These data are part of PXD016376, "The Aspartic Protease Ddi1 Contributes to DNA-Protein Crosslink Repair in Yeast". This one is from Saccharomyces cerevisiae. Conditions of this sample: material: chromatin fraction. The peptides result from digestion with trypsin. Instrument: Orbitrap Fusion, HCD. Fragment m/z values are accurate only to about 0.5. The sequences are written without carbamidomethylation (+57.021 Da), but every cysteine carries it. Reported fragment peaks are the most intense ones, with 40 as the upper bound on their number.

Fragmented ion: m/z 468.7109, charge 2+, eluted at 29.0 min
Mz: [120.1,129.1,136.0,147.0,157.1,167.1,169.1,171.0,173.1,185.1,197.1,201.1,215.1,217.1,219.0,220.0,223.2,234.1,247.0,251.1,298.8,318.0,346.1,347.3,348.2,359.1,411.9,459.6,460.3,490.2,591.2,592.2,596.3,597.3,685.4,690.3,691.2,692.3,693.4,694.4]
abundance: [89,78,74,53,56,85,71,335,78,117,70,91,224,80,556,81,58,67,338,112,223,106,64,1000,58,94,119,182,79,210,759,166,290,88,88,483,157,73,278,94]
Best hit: DMVTMSSR[Label:13C(6)15N(4)], 99%
Monoisotopic mass: 935.4080 Da
Mass error: -0.8 ppm
Backbone bonds with an ion: 5 of 7
Precursor neutral mass: 935.407 Da
Residues the ladder does not order: D1-M2
Fragment matches:
y1-H2O: 167.1
y1: 185.1
a2: 219.0
b2: 247.0
a3: 318.0
b3: 346.1
y3: 359.1
parent-H2O++: 459.6
y4: 490.2
y5: 591.2
y5 13C: 592.2
y6: 690.3
y6 13C: 691.2